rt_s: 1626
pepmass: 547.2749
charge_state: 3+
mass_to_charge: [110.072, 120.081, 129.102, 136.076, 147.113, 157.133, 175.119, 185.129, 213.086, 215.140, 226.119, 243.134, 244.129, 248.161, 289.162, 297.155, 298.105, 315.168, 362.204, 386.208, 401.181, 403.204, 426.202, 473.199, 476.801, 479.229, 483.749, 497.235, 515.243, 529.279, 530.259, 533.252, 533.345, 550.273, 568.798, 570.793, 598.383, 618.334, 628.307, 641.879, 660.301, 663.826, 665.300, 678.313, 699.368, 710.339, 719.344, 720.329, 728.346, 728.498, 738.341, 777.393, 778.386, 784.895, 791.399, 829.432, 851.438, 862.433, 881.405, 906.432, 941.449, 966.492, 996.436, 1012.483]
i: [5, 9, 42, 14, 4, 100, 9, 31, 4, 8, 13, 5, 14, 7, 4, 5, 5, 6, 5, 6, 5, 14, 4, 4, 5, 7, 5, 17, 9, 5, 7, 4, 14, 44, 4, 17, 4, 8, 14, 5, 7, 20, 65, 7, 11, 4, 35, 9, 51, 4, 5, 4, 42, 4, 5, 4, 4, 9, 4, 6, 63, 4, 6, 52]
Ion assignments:
| m/z | ion |
|---|---|
| 175.12 | y1 |
| 289.16 | y2 |
| 403.20 | y3 |
| 550.27 | y4 |
| 665.30 | y5 |
| 778.39 | y6 |
| 941.45 | y7 |
| 1012.48 | y8 |
| 570.79 | y9^2+ |
| 628.31 | y10^2+ |
| 663.83 | y11^2+ |
| 728.35 | y12^2+ |
| 784.90 | y13^2+ |
| 185.13 | b2 |
| 699.37 | b7 |
| 862.43 | b8 |
| 533.25 | y4-NH3 |
| 719.34 | y12-H2O^2+ |
| 157.13 | a2 |
| 215.14 | int(LE-CO) |
| 243.13 | int(LE) |
| 244.13 | int(DK) |
| 315.17 | int(ADK) |
| 120.08 | imm F |
| 136.08 | imm Y |
Sequences that fit:
#1 ALEADKAYLDFNNR, probability 99%
Modifications: none; Formula: C72H110N20O24; Theoretical neutral mass: 1638.8002 Da; Precursor mass error: +1.6 ppm; Share of listed intensity explained: 71%; Backbone bonds with an ion: 13 of 13; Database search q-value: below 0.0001; Protein: Tetracyclin repressor-like C-terminal domain-containing protein (Celly_3161, F0RE23); Protein positions: 69-82; Taxon: Cellulophaga lytica; Measured neutral mass: 1638.803 Da; Residues whose order the peaks leave open: none

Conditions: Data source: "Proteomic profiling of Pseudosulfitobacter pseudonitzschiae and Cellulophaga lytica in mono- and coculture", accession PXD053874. The study's record names Cellulophaga lytica and Pseudosulfitobacter pseudonitzschiae. Recorded for this sample: material: cells from agar colonies; medium: RMAR agar (1.2% agar). The peptides result from digestion with trypsin. MS/MS on Orbitrap Exploris 480, fragmentation by HCD.